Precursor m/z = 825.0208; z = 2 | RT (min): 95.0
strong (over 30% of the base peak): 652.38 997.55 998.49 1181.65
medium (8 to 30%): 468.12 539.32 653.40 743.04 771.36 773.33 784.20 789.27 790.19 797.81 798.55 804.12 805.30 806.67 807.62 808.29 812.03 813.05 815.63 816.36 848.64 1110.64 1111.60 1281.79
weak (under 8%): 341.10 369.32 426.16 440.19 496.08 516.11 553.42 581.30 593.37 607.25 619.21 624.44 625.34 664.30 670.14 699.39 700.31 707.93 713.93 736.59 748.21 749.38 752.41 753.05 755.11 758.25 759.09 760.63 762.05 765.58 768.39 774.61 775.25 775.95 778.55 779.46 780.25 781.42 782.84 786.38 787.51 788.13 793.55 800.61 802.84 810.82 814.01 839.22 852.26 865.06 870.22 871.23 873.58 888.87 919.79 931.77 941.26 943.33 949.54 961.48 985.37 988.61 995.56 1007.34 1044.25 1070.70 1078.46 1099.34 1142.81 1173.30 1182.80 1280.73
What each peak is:
700.31 → y6
997.55 → y9
1110.64 → y10
1181.65 → y11
1280.73 → y12
369.32 → b4
468.12 → b5
539.32 → b6
652.38 → b7
749.38 → b8
949.54 → b10
440.19 → a5
624.44 → a7
653.40 → b7 M+1
998.49 → y9 M+1
1111.60 → y10 M+1
1182.80 → y11 M+1
Peptide: AIALVAIPISLALLDR
Reliability: very high, 99%
Formula: C77H137N19O20
Bond coverage: 6 of 15

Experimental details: Protein cleavage by trypsin. Dissociation method: CID. The fragment scans are low resolution (about ±0.5 m/z).